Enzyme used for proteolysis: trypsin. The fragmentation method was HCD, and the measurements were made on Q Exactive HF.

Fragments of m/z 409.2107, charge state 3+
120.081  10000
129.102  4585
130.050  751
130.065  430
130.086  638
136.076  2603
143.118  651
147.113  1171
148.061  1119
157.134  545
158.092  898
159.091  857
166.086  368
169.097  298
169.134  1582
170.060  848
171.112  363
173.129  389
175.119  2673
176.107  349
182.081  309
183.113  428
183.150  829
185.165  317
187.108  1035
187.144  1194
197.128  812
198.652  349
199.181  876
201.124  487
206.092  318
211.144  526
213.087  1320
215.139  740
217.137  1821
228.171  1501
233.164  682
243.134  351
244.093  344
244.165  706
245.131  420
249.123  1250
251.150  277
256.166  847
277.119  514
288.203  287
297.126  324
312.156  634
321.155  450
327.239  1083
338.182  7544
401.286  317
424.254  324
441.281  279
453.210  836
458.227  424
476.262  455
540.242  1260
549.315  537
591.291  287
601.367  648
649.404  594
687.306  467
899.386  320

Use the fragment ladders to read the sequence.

The precursor m/z of 409.2107 at charge 3+ translates to a neutral mass of 1224.610 Da.

y series | from C-terminus | start H2O + H+ (19.018):
y1 175.119: +156.101 = R
y2 338.182: +163.063 = Y
y3 453.210: +115.028 = D
y4 540.242: +87.032 = S
y5 687.306: +147.064 = F
y7 899.386: +212.080 = a gap that could be D + P
Remainder from the last y ion to MH+: 326.23 = a gap of unknown composition

For the b series, read from the N-terminus and start from a proton (1.007):
b2 228.171: +227.164 = a gap that could be K + V
b3 327.239: +99.068 = V

These steps get as far as [gap 227.164]V[gap 212.080]FSDYR, leaving the gaps open.

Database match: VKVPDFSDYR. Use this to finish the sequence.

The gap of 227.164 is VK, calculated 227.163.
The gap of 212.080 is PD, calculated 212.080.
Calculated mass 1224.614 Da; observed 1224.610 Da.

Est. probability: 99%
Identified fragments: imm(F) (120.081), imm(Y) (136.076), y1-NH3 (158.092), internal VP-CO (169.134), y1 (175.119), internal VP (197.128), b2-NH3 (211.144), internal PD (213.087), b2 (228.171), internal VPD (312.156), y2-NH3 (321.155), b3 (327.239), y2 (338.182), y3 (453.210), y4 (540.242), y5 (687.306), y7 (899.386)